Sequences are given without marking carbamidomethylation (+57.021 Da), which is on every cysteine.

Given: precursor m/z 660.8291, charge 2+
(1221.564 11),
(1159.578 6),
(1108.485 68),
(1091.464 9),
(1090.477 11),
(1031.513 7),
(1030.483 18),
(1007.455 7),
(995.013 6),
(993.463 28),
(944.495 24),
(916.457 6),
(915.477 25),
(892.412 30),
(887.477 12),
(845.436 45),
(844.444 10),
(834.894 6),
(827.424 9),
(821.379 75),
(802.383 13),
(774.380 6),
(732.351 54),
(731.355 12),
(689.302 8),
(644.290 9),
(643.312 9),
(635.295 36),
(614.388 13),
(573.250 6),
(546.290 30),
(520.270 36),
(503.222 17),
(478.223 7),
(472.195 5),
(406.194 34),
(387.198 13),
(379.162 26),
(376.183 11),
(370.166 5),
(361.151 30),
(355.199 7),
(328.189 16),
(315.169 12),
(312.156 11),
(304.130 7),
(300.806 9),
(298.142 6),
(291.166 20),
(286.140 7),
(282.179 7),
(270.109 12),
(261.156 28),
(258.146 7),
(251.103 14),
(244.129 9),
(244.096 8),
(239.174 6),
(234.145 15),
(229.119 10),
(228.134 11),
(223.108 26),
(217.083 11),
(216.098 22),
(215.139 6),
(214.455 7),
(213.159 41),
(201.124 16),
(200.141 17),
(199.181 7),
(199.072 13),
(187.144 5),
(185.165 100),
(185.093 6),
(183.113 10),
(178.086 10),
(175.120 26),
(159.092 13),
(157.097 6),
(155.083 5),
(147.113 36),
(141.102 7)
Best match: VLDTAWDGTQSK (90%)
PTMs: none; Chemical formula: C57H89N15O21; Monoisotopic mass: 1319.6357 Da; Organism: Rattus norvegicus; Measured neutral mass: 1319.644 Da; Order not shown by the fragments: G8-Q10
Peak identities: y1 = 147.113, Imm-W = 159.092, a2 = 185.165, b2 = 213.159, y2 = 234.145, b3 = 328.189, y5 = 520.270, y6 = 635.295, y7 = 821.379, y8 = 892.412, y9 = 993.463, y10-H2O = 1090.477, y10-NH3 = 1091.464, y10 = 1108.485, y11 = 1221.564

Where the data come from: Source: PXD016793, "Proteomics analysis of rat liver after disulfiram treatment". Taxonomy: Rattus norvegicus. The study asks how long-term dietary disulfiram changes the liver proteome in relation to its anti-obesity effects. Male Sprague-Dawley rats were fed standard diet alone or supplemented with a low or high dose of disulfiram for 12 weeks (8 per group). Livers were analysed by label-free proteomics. The protease used was trypsin. Acquired on Q Exactive with HCD.